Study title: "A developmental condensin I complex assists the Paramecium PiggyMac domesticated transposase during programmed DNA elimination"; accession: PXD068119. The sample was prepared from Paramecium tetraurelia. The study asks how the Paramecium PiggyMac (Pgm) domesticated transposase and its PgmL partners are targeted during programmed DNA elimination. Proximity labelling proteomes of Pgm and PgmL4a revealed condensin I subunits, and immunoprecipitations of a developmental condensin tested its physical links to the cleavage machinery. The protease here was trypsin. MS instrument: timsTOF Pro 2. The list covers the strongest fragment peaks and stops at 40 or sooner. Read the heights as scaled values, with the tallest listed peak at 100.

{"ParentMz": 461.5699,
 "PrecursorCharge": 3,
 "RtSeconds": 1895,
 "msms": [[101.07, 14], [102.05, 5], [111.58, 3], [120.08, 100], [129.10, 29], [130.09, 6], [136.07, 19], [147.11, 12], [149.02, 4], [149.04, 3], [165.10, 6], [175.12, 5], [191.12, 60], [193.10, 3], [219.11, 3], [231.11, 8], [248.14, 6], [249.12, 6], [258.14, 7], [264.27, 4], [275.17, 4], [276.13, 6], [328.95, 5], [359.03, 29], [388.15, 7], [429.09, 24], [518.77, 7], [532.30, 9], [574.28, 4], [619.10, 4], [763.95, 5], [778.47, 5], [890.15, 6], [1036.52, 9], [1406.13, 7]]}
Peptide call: AFQFEEVKEQK
Chance of being right: 0.99
Explained intensity: 65%
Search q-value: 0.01
Protein: SH2 domain-containing protein (GSPATT00016879001, A0DHH5)
Taxon: Paramecium tetraurelia
Observed mass: 1381.688 Da
Order taken from the database: A1-F2, F4-V7, K8-E9
Identified fragments: Imm-F (120.08), a2 (191.12), y1-H2O (129.10), Imm-Q (101.07), y1 (147.11), y4 (532.30), y8 (1036.52), y2-NH3 (258.14), y8++ (518.77), y1-NH3 (130.09), int(FQ-CO) (248.14), int(FQ) (276.13), Imm-E (102.05), y9-NH3++ (574.28), y2 (275.17), b2 (219.11)